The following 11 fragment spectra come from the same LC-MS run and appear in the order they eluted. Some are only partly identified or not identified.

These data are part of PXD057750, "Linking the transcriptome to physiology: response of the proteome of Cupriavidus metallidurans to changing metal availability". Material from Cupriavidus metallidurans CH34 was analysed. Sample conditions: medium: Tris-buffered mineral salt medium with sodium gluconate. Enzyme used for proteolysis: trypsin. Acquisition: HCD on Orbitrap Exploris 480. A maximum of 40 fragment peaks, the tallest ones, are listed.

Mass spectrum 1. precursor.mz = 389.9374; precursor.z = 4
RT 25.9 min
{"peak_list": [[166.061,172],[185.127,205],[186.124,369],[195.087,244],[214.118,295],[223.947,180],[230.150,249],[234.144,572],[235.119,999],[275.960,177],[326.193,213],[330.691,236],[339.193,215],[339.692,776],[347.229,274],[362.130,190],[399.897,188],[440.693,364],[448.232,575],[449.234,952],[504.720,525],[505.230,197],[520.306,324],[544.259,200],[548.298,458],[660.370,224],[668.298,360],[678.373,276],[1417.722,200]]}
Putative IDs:
1) MRNEHPDAGMAISK (0.90)
Molecular formula: C63H105N21O21S2
Peak identities: 234.144 (y(2)), 339.193 (y(7)^2+), 347.229 (y(3)), 440.693 (b(7)^2+), 504.720 (b(9)^2+), 668.298 (b(5))

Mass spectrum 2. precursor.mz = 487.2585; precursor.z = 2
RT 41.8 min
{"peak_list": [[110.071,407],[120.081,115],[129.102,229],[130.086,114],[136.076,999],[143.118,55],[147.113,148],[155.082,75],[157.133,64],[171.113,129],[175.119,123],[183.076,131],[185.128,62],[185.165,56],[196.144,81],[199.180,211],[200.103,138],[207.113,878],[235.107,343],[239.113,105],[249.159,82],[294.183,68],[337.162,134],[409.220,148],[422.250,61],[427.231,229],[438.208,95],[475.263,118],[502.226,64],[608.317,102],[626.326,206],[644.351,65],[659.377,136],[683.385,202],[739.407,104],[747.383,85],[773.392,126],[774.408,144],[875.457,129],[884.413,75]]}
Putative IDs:
1) AYIAQHTGL (0.65)
2) anything else (0.35)
Peak identities: 110.071 (H immonium), 136.076 (Y immonium), 157.133 (internal IA-CO), 171.113 (y(2)-H2O), 185.128 (internal IA), 200.103 (internal AQ), 207.113 (a(2)), 235.107 (b(2)), 239.113 (internal HT), 337.162 (internal AQH), 409.220 (y(4)-H2O), 427.231 (y(4)), 438.208 (internal AQHT), 608.317 (y(6)-H2O), 626.326 (y(6)), 739.407 (y(7))

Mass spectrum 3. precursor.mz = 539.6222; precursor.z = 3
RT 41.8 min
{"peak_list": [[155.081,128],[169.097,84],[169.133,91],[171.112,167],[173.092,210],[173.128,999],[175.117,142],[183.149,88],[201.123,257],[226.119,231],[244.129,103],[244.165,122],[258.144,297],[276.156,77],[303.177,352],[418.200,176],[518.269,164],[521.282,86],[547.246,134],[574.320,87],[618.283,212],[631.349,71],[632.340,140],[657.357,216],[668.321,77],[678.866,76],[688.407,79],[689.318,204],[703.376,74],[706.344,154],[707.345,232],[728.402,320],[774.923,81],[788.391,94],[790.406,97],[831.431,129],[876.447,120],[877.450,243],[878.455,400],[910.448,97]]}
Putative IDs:
1) ARTANGLAASASGIAER at M+1 (0.30)
2) LQNIMKLRDSGDAR (0.30)
3) anything else (0.40)
Peak identities (best match): 175.117 (y(1)), 632.340 (y(6)), 703.376 (y(7)), 790.406 (y(8))

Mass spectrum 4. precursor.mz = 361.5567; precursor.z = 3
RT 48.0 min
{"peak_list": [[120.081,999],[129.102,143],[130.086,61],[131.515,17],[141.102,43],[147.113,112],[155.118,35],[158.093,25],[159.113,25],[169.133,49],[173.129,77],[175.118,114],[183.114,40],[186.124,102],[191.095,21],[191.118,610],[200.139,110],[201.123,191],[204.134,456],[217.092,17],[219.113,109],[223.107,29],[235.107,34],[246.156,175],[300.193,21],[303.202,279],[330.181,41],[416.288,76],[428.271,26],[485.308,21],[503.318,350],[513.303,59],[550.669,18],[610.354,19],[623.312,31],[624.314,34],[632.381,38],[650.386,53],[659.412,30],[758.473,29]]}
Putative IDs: unknown

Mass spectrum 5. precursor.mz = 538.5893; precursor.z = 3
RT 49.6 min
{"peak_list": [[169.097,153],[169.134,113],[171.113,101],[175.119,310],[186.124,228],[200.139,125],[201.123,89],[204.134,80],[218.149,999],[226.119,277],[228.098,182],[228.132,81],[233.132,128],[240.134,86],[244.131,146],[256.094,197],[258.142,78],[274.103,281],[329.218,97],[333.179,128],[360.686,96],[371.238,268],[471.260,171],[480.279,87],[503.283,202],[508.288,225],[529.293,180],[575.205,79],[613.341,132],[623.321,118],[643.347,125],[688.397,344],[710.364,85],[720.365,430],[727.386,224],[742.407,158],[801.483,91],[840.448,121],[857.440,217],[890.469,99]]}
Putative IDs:
1) DGTSSYYINNQPVR (0.85)
2) anything else (0.15)
Molecular formula: C69H104N20O25
Peak identities: 175.119 (y(1)), 186.124 (y(3)^2+), 256.094 (b(3)-H2O), 274.103 (b(3)), 371.238 (y(3)), 613.341 (y(5)), 710.364 (y(6)-NH3), 727.386 (y(6))

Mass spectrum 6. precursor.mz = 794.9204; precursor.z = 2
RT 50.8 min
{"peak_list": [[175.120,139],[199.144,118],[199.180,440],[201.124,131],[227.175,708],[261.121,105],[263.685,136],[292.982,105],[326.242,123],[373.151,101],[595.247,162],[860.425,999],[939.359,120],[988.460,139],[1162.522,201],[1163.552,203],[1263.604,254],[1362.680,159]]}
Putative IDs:
1) IIVTSSQPYPEQAR (0.90)
Molecular formula: C70H113N19O23
Peak identities: 175.120 (y(1)), 199.180 (a(2)), 201.124 (internal VT), 227.175 (b(2)), 326.242 (b(3)), 860.425 (y(7)), 1263.604 (y(11)), 1362.680 (y(12))

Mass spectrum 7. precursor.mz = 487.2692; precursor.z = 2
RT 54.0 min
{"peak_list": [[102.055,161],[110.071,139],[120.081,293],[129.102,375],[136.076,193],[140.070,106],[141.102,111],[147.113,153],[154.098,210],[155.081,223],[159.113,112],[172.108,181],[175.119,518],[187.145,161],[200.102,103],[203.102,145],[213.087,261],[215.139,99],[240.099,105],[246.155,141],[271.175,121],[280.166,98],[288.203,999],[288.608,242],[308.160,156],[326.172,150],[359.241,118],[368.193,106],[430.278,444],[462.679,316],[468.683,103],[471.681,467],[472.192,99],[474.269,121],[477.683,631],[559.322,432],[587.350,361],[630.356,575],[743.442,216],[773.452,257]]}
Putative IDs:
1) ETLAEAIAR (0.99)
Molecular formula: C41H72N12O15
Peak identities: 102.055 (a(1)), 175.119 (y(1)), 203.102 (a(2)), 213.087 (b(2)-H2O), 246.155 (y(2)), 280.166 (y(5)^2+), 326.172 (b(3)-H2O), 359.241 (y(3)), 430.278 (y(4)), 559.322 (y(5)), 630.356 (y(6)), 743.442 (y(7))

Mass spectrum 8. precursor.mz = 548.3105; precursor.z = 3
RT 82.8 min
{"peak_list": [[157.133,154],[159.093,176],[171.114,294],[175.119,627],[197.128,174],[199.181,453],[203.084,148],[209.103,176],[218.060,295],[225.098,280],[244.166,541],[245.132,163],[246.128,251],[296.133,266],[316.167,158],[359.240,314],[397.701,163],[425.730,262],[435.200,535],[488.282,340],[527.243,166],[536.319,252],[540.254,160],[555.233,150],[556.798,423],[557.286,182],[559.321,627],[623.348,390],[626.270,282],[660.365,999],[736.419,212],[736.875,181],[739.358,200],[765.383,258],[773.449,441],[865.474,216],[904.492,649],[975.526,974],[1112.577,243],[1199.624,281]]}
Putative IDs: unidentified

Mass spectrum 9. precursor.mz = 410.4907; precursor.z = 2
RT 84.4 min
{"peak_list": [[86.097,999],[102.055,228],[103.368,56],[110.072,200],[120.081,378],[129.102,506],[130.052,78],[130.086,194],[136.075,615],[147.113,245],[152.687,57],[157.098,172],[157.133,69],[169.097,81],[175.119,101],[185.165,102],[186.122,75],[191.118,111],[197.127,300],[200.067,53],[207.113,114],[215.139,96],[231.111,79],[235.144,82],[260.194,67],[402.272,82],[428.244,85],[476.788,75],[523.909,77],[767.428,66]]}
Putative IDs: none found

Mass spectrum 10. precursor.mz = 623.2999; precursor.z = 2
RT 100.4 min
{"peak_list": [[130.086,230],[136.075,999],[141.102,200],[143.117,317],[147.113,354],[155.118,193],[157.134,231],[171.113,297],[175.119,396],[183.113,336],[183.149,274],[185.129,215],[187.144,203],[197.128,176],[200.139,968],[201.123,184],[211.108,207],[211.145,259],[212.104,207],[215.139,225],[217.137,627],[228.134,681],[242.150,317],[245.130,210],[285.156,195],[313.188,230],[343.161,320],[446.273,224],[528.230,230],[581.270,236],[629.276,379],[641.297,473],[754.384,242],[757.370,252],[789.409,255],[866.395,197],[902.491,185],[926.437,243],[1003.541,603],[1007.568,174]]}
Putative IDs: none found

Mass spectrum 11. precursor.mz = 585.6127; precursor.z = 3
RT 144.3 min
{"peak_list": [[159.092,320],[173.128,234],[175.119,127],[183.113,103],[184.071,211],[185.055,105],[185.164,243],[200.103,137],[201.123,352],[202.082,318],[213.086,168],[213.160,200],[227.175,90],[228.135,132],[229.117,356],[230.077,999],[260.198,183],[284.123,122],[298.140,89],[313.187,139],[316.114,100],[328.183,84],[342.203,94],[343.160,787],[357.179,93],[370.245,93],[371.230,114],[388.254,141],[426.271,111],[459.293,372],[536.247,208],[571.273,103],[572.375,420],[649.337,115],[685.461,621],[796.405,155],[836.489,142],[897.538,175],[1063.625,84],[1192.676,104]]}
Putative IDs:
1) TVDEAAWWFITMER (0.85)
2) anything else (0.15)
Molecular formula: C81H115N19O23S
Peak identities: 159.092 (W immonium), 173.128 (a(2)), 175.119 (y(1)), 183.113 (b(2)-H2O), 201.123 (b(2)), 298.140 (b(3)-H2O), 536.247 (y(4)), 649.337 (y(5)), 796.405 (y(6))